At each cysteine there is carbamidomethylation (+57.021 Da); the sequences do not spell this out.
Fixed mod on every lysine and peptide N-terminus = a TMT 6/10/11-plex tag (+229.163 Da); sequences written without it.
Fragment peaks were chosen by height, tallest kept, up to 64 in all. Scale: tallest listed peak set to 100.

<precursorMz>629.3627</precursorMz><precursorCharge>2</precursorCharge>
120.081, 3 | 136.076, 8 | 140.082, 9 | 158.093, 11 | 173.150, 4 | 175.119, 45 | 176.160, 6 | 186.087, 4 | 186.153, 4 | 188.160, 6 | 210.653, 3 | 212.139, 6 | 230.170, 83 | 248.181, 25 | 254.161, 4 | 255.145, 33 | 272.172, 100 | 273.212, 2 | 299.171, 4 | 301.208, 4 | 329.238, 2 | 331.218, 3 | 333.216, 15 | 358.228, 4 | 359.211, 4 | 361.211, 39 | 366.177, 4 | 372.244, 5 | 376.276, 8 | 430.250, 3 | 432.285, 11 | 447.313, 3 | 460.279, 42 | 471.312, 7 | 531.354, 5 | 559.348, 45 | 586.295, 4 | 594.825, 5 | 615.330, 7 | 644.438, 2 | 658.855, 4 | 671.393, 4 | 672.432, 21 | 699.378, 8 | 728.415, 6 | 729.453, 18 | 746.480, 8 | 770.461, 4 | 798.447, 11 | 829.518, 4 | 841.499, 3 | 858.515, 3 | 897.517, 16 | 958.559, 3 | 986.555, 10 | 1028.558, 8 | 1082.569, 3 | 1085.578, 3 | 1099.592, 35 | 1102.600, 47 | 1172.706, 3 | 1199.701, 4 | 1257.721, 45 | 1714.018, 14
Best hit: MVVLGQEPR
Posterior probability: 0.99
Calculated monoisotopic mass: 1256.7114 Da
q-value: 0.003
Observed mass: 1256.711 Da
Fragment annotation:
m/z 158.093: y1-NH3
m/z 175.119: y1
m/z 186.087: int. GQ
m/z 230.170: tag ion
m/z 254.161: y2-H2O
m/z 255.145: y2-NH3
m/z 272.172: y2
m/z 299.171: int. LGQ
m/z 333.216: a1
m/z 361.211: b1
m/z 432.285: a2
m/z 460.279: b2
m/z 531.354: a3
m/z 559.348: b3
m/z 586.295: y5
m/z 644.438: a4
m/z 672.432: b4
m/z 699.378: y6
m/z 729.453: b5
m/z 798.447: y7
m/z 897.517: y8
m/z 958.559: a7
m/z 986.555: b7
m/z 1257.721: p

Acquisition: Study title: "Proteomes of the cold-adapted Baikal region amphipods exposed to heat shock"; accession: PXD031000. Sample details: organism: Eulimnogammarus cyaneus; material: whole body; mixed conditions: heat shock (24.6 °C, 24 h), control 6 °C before and after exposition, pooled reference. The peptides come from proteins digested with trypsin. Which instrument? Q Exactive. The software merged each recognised isotope cluster into one peak at charge 1.